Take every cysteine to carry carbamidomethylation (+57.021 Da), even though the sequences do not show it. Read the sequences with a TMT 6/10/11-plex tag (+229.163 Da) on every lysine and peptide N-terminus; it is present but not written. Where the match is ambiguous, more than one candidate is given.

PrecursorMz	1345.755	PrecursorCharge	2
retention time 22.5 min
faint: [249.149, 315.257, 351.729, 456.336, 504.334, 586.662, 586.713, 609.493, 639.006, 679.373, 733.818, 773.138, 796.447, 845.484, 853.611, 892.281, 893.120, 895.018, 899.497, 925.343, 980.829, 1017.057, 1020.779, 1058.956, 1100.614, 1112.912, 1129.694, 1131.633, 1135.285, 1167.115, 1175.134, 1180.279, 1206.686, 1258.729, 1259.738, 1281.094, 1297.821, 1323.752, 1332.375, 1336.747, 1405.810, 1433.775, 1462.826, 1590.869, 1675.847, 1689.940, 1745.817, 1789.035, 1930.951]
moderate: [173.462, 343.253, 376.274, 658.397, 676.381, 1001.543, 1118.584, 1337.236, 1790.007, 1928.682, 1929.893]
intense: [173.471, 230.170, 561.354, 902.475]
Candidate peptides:
* IISDKNEFGQVVPEN[Deamidated]GQK - 99%
Monoisotopic mass: 2689.4895 Da
Share of listed intensity explained: 58%
Bond coverage: 15 of 17
Protein: Beta-xylanase (CTHT_0050050, G0SBF1)
Residues: 51-68
Residues the ladder does not order: S3-D4, P13-E14
Explained peaks:
| m/z | ion |
|---|---|
| 230.170 | tag ion |
| 315.257 | a1+ |
| 343.253 | b1+ |
| 376.274 | y1+ |
| 456.336 | b2+ |
| 504.334 | y2+ |
| 561.354 | y3+ |
| 658.397 | b4+ |
| 676.381 | y4+ |
| 845.484 | b11++ |
| 895.018 | b12++ |
| 902.475 | y6+ |
| 1001.543 | y7+ |
| 1017.057 | y14++ |
| 1100.614 | y8+ |
| 1129.694 | b6+ |
| 1258.729 | b7+ |
| 1259.738 | b7+ M+1 |
| 1336.747 | precursor-H2O++ |
| 1337.236 | precursor-NH3++ |
| 1405.810 | b8+ |
| 1462.826 | b9+ |
| 1590.869 | b10+ |
| 1675.847 | y13+ |
| 1689.940 | b11+ |
| 1789.035 | b12+ |

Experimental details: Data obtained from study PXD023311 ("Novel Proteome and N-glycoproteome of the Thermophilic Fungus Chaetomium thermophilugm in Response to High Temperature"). Sample organism: Thermochaetoides thermophila. Sample details: strain: CGMCC 3.17990; material: mycelium; medium: CCM medium; time: 3 days growth; temperature: 30, 50 and 55 °C mixed in one TMT set; fraction: 16. Enzyme used for proteolysis: trypsin. Instrument = Q Exactive Plus; fragmentation = HCD.